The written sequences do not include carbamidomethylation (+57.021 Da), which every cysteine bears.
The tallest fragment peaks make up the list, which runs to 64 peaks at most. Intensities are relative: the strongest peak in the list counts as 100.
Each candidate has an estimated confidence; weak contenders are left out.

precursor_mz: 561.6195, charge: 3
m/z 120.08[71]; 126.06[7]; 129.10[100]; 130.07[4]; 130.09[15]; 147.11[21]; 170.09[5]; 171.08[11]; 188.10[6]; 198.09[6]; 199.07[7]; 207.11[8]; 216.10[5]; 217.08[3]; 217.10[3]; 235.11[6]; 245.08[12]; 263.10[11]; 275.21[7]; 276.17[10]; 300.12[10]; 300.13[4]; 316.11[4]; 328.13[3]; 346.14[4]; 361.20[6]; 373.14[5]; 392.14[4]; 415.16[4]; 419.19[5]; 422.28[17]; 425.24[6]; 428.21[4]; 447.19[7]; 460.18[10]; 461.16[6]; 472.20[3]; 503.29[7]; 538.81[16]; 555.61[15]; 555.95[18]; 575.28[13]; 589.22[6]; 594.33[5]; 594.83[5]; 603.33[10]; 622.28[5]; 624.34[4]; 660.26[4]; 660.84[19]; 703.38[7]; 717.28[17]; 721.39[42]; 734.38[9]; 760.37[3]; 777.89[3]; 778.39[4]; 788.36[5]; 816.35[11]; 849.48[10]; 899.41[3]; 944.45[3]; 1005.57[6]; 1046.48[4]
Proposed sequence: QSFDEAGVKPSDFKK
P(correct): 0.99
Could also be: none in contention
PTMs: none; Monoisotopic mass: 1681.8312 Da; Cleavages seen: 12 of 14; Protein: Phenylacetate--CoA ligase (Cthe_2792, A3DJ62); Neutral mass: 1681.837 Da; Order not fixed by the main ion series: G7-V8, S11-D12
Annotated peaks: y1 at 147.11 | y2 at 275.21 | y3 at 422.28 | y5 at 624.34 | y6 at 721.39 | y6(2+) at 361.20 | y7 at 849.48 | y7(2+) at 425.24 | y9 at 1005.57 | y9(2+) at 503.29 | y10(2+) at 538.81 | y11(2+) at 603.33 | y12(2+) at 660.84 | y13(2+) at 734.38 | y14(2+) at 777.89 | b2 at 216.10 | y1-H2O at 129.10 | y1-NH3 at 130.09 | y6-H2O at 703.38 | y11-H2O(2+) at 594.33 | b2-H2O at 198.09 | b2-NH3 at 199.07 | b3-NH3 at 346.14 | b4-H2O at 460.18 | b4-NH3 at 461.16 | b5-H2O at 589.22 | b6-H2O at 660.26 | b7-H2O at 717.28 | b8-H2O at 816.35 | b9-H2O at 944.45 | b12-H2O(2+) at 622.28 | a2 at 188.10 | parent-H2O(3+) at 555.61 | int(SF-CO) at 207.11 | int(DE-CO) at 217.08 | int(SF-H2O) at 217.10 | int(SF) at 235.11 | int(DE) at 245.08 | int(FD) at 263.10 | int(FK) at 276.17 | int(PSD) at 300.12 | int(DEA) at 316.11 | int(DEAG) at 373.14 | int(FDE) at 392.14 | int(KPSD) at 428.21 | int(PSDF) at 447.19 | int(PSDFK) at 575.28 | imm(F) at 120.08 | parent-H2O(3+) isotope at 555.95 | y11-H2O(2+) isotope at 594.83 | y14(2+) isotope at 778.39

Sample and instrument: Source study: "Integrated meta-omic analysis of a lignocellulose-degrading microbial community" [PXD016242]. A cellulose-degrading, methane-producing microbial consortium (SEM1b) enriched from a biogas reactor was grown on spruce cellulose and sampled over its life cycle at eight time points in triplicate flasks. Metaproteomics, with metatranscriptomics and metabolomics, was used to estimate absolute protein and RNA levels and protein-to-RNA ratios per population over time. Experimental condition: organism: SEM1b microbial consortium (Ruminiclostridium thermocellum, Coprothermobacter proteolyticus, Methanothermobacter thermautotrophicus and others); material: cells from culture; medium: spruce cellulose medium; time: 23 h. The sample was digested using trypsin. Instrument: Q Exactive (fragmentation by HCD).